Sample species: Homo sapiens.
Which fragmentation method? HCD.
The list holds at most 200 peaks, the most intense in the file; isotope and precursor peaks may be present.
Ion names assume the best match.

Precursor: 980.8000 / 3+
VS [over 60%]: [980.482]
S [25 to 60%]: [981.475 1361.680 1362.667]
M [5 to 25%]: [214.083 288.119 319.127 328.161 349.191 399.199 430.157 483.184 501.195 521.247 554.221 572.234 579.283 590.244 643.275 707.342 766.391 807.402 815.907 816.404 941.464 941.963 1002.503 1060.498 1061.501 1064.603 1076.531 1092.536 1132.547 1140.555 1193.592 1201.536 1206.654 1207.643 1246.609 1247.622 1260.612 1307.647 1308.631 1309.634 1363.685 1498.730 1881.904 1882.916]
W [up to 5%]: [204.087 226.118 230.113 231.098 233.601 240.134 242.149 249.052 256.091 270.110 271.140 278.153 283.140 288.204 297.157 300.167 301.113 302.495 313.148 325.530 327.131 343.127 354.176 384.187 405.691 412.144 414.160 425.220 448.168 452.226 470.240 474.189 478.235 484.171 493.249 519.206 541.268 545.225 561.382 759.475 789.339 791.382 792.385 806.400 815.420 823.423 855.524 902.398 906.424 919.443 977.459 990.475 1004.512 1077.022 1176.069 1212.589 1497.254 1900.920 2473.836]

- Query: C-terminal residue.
  The residue is lysine (K).

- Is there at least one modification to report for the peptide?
  No, there is none to report.

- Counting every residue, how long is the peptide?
  33 amino acid residues.

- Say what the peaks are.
  278.153 [y2 +MK] | 349.191 [y3 +A] | 478.235 [y4 +E] | 579.283 [y5 +T] | 707.342 [y6 +Q] | 354.176 [y6^2] | 806.400 [y7 +V] | 1092.536 [y11] | 1193.592 [y12 +T] | 1361.680 [y14 +PA] | 1498.730 [y15 +H] | 1881.904 [y19] | 941.464 [y19^2] | 1076.531 [y23^2] | 1140.555 [y25^2 +GA] | 1176.069 [y26^2 +A] | 319.127 [b4] | 448.168 [b5 +E] | 519.206 [b6 +A] | 590.244 [b7 +A] | 789.339 [b10 +AGA] | 1246.609 [y13-H2O] | 214.083 [b3-H2O] | 301.113 [b4-H2O] | 430.157 [b5-H2O] | 501.195 [b6-H2O] | 572.234 [b7-H2O] | 643.275 [b8-H2O] | 230.113 [int ATG] | 240.134 [int AAP] | 270.110 [int SEA-H2O] | 271.140 [int AAAG] | 288.119 [int SEA] | 384.187 [int PASQ] | 521.247 [int PASQH] | 941.963 [y19^2 M+1] | 1247.622 [y13-H2O M+1] | 1882.916 [y19 M+1]

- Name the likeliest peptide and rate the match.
  SSGSEAAAGAGAAAPASQHPATGTGAVQTEAMK, 0.99